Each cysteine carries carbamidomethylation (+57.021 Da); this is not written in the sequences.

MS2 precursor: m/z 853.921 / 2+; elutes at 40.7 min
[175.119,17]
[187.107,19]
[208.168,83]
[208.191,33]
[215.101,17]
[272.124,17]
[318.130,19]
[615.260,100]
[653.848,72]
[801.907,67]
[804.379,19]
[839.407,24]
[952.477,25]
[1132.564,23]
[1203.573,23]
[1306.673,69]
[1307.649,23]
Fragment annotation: 175.12 [y1], 839.41 [y6], 952.48 [y7], 1306.67 [y10], 653.85 [y10++], 804.38 [y13++], 215.10 [b2], 272.12 [b3], 187.11 [a2]
Proposed peptide: VDGEPEKLSWEVYR, 0.99
Modified residues: none
Molecular formula: C77H115N19O25
Calculated mass: 1705.8312 Da
Bond coverage: 7 of 13
Protein match: Phosphomethylpyrimidine synthase (thiC, A0A9R0P6K7)
Protein's organism: Amycolatopsis mediterranei
Residues the ladder does not order: P5-K7, S9-Y13

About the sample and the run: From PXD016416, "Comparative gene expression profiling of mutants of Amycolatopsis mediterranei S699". Sample species: Amycolatopsis mediterranei S699. Experimental condition: material: cells. Cleaved with trypsin. Instrument | Q Exactive.